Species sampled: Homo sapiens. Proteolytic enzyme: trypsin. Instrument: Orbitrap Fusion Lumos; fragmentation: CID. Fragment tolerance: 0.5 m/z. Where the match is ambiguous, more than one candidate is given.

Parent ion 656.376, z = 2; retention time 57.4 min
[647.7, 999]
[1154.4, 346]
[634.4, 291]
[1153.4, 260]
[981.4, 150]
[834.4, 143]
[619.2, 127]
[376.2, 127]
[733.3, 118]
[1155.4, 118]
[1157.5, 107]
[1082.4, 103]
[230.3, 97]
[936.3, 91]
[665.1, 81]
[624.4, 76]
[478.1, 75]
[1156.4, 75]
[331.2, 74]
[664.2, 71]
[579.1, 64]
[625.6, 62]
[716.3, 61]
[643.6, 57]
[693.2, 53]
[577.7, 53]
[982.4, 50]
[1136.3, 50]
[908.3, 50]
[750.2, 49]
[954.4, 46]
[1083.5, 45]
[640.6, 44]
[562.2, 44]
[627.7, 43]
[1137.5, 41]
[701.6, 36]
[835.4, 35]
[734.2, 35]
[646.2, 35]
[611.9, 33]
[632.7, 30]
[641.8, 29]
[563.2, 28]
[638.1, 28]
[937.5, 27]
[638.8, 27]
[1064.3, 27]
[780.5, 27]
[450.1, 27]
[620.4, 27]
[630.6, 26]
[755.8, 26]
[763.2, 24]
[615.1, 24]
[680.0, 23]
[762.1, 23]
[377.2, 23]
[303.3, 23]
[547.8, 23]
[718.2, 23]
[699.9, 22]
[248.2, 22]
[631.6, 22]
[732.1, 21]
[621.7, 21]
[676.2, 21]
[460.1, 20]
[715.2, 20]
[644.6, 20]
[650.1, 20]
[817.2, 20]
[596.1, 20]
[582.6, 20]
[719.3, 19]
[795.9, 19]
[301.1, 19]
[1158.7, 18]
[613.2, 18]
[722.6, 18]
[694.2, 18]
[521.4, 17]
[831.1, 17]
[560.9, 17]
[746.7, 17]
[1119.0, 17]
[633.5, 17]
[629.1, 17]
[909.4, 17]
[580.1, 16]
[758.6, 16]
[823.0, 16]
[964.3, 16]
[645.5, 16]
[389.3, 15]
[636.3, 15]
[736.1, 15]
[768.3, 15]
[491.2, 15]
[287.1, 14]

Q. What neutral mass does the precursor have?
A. Subtract 1.00728 from the m/z and multiply the result by 2: 1310.737 Da.

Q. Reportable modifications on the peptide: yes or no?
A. Yes. To report: a TMT 6/10/11-plex tag on the N-terminus and a TMT 6/10/11-plex tag on K7.

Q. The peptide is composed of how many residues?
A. It has 7 residues.

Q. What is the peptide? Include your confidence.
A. (+229.16)-TFTNGWK(+229.16)
How sure: 0.99
Next best: none

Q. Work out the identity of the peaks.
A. 647.7 precursor-H2O^2, 981.4 y6, 834.4 y5, 619.2 y3, 376.2 y1, 733.3 y4, 936.3 b6, 665.1 a4, 478.1 b2, 331.2 b1, 579.1 b3, 716.3 y4-NH3, 693.2 b4, 982.4 y6 M+1, 908.3 a6, 750.2 b5, 562.2 y2, 835.4 y5 M+1, 734.2 y4 M+1, 450.1 a2, 377.2 y1 M+1, 676.2 b4-NH3, 460.1 b2-H2O, 715.2 y4-H2O, 694.2 b4 M+1, 580.1 b3 M+1

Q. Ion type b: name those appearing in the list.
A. b1, b2, b3, b4, b5 and b6.

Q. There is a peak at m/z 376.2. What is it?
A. m/z 376.2 is y1: the last residue (K), charge 1+.

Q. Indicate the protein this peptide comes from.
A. Trinucleotide repeat-containing gene 6A protein (TNRC6A, Q8NDV7), residues 636 to 642.

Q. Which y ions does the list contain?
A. y1, y2, y3, y4, y5 and y6.